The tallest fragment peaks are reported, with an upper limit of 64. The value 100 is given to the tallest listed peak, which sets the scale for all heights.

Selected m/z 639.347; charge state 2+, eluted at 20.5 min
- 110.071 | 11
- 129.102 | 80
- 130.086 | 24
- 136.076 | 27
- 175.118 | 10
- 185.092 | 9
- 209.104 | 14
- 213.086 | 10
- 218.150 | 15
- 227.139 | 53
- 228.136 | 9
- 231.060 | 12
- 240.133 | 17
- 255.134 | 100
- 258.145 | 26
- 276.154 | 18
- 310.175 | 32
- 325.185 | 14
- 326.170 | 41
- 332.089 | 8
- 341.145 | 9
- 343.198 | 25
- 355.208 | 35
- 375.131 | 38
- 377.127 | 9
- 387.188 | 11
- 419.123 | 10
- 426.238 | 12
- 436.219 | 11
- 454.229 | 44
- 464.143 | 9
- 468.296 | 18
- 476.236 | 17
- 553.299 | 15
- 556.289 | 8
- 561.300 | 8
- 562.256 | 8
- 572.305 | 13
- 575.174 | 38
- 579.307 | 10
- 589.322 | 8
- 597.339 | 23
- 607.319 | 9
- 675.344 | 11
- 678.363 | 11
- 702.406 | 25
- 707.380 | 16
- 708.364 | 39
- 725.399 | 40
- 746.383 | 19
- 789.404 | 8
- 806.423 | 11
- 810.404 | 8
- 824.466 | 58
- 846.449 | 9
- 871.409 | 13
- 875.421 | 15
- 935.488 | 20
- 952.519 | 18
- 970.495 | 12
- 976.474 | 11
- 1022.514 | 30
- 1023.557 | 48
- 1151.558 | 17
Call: [+26.0157]-LDAQVQELHAK
Match confidence: 0.90
Calculated monoisotopic mass: 1276.6776 Da | Explained intensity: 55% | Bond coverage: 8 of 10 | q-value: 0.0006 | Species: Mus musculus | Measured neutral mass: 1276.679 Da
Ion assignments: y2 +AK (218.150); y3 +H (355.208); y4 +L (468.296); y5 +E (597.339); y6 +Q (725.399); y7 +V (824.466); y8 +Q (952.519); y9 +A (1023.557); b2 +[+26.0157]-LD (255.134); b3 +A (326.170); b4 +Q (454.229); b5 +V (553.299); b7 +QE (810.404); y1-H2O (129.102); y1-NH3 (130.086); y6-H2O (707.380); y6-NH3 (708.364); y8-NH3 (935.488); b4-H2O (436.219); a2 (227.139); internal HA (209.104); internal QV (228.136); immonium H (110.071)

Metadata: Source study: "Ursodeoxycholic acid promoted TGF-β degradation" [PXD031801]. The specimen is from Mus musculus. Cleavage enzyme: trypsin. MS instrument: Orbitrap Fusion Lumos | fragmentation: HCD.